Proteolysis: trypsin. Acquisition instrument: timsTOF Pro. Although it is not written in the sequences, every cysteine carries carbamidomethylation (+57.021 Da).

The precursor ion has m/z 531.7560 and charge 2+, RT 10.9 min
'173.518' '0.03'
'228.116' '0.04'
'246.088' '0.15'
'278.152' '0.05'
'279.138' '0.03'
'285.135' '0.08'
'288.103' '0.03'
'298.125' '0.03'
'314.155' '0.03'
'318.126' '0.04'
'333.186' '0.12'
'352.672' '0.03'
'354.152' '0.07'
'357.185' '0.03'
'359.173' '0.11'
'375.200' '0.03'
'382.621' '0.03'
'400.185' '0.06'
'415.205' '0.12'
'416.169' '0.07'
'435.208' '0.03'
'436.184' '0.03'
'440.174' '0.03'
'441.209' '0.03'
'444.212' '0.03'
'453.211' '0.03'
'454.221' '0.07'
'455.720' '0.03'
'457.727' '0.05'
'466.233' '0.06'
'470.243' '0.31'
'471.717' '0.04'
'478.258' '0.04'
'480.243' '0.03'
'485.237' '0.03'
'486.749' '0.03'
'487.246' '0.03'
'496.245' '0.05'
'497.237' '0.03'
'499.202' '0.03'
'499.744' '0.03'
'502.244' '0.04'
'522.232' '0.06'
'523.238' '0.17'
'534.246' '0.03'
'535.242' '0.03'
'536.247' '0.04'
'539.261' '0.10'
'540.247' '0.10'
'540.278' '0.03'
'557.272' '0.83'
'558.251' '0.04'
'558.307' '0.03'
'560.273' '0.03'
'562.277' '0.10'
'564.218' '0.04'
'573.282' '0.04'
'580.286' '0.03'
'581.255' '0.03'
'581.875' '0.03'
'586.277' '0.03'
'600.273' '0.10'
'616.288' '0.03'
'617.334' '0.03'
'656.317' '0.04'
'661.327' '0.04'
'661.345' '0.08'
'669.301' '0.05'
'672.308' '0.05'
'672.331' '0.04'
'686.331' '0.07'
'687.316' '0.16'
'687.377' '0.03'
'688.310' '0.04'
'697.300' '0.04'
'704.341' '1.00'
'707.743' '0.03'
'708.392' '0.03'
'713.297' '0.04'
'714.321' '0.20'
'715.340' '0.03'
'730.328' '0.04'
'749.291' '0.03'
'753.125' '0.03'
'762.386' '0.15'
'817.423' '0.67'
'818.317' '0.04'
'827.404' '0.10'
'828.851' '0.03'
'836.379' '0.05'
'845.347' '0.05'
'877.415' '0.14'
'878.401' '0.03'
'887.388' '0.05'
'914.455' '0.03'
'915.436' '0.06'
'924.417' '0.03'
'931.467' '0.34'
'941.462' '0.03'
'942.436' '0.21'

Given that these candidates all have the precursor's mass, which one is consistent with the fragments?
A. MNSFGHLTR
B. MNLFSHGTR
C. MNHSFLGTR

B = MNLFSHGTR.

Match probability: 99%
Assigned peaks:
246.09: b(2)
279.14: y(5)++
333.19: y(3)
352.67: y(6)++
359.17: b(3)
375.20: internal NLF
436.18: b(8)-NH3++
453.21: y(4)-NH3
457.73: y(8)-NH3++
466.23: y(8)++
470.24: y(4)
523.24: precursor-NH3++
539.26: y(5)-H2O
540.25: y(5)-NH3
557.27: y(5)
686.33: y(6)-H2O
687.32: y(6)-NH3
704.34: y(6)
713.30: b(6)-NH3
730.33: b(6)
817.42: y(7)
914.46: y(8)-NH3
931.47: y(8)